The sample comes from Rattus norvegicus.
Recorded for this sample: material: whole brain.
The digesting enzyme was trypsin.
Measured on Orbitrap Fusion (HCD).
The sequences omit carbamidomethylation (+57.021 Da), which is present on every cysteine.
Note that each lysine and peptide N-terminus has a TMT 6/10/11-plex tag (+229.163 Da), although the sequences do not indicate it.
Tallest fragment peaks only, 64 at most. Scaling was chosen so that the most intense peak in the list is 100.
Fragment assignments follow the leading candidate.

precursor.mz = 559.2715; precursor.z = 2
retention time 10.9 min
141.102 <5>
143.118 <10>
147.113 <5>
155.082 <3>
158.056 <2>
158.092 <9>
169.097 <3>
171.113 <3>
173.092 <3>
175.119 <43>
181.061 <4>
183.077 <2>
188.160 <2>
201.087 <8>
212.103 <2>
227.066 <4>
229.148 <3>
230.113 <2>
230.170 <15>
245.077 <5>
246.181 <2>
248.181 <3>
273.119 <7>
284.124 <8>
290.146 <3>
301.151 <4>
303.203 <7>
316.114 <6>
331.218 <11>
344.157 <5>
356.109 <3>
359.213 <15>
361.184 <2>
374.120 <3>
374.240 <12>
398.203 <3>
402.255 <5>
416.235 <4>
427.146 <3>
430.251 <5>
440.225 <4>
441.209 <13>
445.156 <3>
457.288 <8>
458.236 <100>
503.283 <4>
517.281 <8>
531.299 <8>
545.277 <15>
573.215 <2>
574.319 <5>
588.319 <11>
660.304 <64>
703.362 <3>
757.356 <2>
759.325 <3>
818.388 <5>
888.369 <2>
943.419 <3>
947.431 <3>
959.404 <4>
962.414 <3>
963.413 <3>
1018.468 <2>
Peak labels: 175.119 y1 +R | 290.146 y2 +D | 361.184 y3 +A | 458.236 y4 +P | 759.325 y7 +GED | 359.213 b1 +E | 416.235 b2 +G | 545.277 b3 +E | 660.304 b4 +D | 757.356 b5 +P | 943.419 b7 +AD | 158.092 y1-NH3 | 273.119 y2-NH3 | 344.157 y3-NH3 | 440.225 y4-H2O | 441.209 y4-NH3 | 331.218 a1 | 517.281 a3 | 141.102 PA-CO internal | 169.097 PA internal | 227.066 ED-H2O internal | 245.077 ED internal | 284.124 DPA internal | 230.170 cleaved tag
Sequence: EGEDPADR
ID confidence: confident
PTMs: only the fixed ones | Formula: C42[13C]4H73N12[15N]O19 | Precursor error: +3.1 ppm | Matched intensity: 67% | Bond coverage: 7 of 7 | From protein: Phospholipase D2 (Pld2, P70498) | Organism: Rattus norvegicus | Neutral mass: 1116.528 Da